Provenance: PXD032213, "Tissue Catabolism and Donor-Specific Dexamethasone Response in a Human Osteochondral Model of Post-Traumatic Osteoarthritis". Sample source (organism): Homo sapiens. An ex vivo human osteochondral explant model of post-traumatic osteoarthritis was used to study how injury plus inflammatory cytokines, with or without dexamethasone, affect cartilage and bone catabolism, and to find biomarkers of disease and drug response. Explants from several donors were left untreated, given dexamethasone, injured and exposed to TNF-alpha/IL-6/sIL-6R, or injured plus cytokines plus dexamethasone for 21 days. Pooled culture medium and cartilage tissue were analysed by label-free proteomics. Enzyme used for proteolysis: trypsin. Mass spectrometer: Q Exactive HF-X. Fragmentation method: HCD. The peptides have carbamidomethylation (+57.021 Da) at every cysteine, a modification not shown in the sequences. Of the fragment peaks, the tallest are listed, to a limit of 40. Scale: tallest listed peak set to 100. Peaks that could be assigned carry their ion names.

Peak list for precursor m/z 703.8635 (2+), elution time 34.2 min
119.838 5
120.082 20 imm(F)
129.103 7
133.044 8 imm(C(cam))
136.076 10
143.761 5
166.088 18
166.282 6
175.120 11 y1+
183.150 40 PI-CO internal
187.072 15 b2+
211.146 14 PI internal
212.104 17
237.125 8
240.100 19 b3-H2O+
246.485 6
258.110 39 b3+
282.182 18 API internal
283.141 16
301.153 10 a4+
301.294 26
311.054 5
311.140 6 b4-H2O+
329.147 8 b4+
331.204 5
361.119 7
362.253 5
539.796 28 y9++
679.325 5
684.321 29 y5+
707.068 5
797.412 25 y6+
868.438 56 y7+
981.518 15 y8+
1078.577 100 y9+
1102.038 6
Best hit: EGAAPIAITCFTR (prob. 99%)
Modified residues: only the fixed ones
Theoretical neutral mass: 1405.7024 Da
Explained intensity: 74%
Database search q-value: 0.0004
Taxon: Homo sapiens
Neutral mass: 1405.712 Da
Stretches of unproven order: E1-G2, T9-T12